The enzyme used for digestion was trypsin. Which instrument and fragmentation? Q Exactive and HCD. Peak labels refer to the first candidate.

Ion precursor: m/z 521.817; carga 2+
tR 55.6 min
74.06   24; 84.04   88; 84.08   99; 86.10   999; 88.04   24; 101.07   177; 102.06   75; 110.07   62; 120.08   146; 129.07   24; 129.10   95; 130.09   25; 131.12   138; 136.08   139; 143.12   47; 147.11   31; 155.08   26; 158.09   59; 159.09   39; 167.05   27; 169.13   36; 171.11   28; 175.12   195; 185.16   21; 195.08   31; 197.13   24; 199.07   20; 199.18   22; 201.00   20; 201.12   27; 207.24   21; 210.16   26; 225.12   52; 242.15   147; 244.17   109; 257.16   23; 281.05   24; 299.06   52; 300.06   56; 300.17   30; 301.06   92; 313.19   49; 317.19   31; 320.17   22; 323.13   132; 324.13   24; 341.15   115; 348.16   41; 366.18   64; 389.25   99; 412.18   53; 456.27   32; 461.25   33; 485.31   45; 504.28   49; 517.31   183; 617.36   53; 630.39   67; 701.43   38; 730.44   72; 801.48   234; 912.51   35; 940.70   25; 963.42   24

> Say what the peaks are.
175.12 = y1+ +R, 389.25 = y3+ +TL, 504.28 = y4+ +D, 617.36 = y5+ +I, 730.44 = y6+ +L, 801.48 = y7+ +A, 242.15 = b2+ +IQ, 313.19 = b3+ +A, 158.09 = y1-NH3+, 912.51 = y8-NH3+, 456.27 = y8-H2O++, 225.12 = b2-NH3+, 74.06 = imm. T, 84.04 = imm. Q-NH3, 86.10 = imm. L/I, 88.04 = imm. D, 101.07 = imm. Q

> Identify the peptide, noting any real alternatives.
IQALIDTLR (confidence 99%)

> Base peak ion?
m/z: 86.10 | Ion: imm. L/I | Description: the immonium ion of leucine or isoleucine

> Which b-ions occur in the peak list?
b2 and b3.